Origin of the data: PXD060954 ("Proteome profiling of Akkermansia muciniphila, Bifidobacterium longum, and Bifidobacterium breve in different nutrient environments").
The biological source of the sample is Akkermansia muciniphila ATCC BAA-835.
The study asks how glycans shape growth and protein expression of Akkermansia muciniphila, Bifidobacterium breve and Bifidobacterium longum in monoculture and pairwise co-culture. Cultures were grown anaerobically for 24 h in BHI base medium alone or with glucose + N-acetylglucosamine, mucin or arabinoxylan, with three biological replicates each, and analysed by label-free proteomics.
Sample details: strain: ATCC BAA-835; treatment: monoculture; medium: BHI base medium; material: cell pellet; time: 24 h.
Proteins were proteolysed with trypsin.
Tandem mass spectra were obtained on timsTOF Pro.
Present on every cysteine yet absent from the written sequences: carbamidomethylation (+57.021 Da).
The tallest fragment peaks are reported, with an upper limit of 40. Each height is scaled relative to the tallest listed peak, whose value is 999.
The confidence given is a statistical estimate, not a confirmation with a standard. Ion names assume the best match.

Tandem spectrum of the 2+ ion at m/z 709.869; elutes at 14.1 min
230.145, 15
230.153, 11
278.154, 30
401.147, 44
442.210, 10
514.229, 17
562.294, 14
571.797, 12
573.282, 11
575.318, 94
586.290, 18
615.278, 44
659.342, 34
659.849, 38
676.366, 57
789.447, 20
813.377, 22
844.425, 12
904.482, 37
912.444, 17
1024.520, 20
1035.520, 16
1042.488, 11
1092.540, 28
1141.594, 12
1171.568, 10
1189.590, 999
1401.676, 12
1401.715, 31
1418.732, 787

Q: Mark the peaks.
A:
y2 +MK: 278.15
y5 +PTV: 575.32
y6 +T: 676.37
y7 +I: 789.45
y8 +D: 904.48
y9 +M: 1035.52
y10 +G: 1092.54
y11 +P: 1189.59
y12++ +K: 659.34
b2 +TK: 230.15
b8: 844.43
b11 +PTV: 1141.59
y11-H2O: 1171.57
y11-H2O++: 586.29
b10-H2O: 1024.52
b11-H2O++: 562.29
precursor: 1418.73
int PGMD: 401.15
int PGMDI: 514.23
int PGMDIT: 615.28
y12++ M+1: 659.85

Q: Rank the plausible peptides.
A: TKPGMDITPTVMK (prob. 99%)

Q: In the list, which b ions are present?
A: b2, b8 and b11.

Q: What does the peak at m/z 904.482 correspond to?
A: Assignment for m/z 904.482: y8, i.e. the last 8 residues (DITPTVMK), charge 1+.

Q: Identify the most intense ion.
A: m/z 1189.590 represents y11, namely the last 11 residues (PGMDITPTVMK), charge 1+.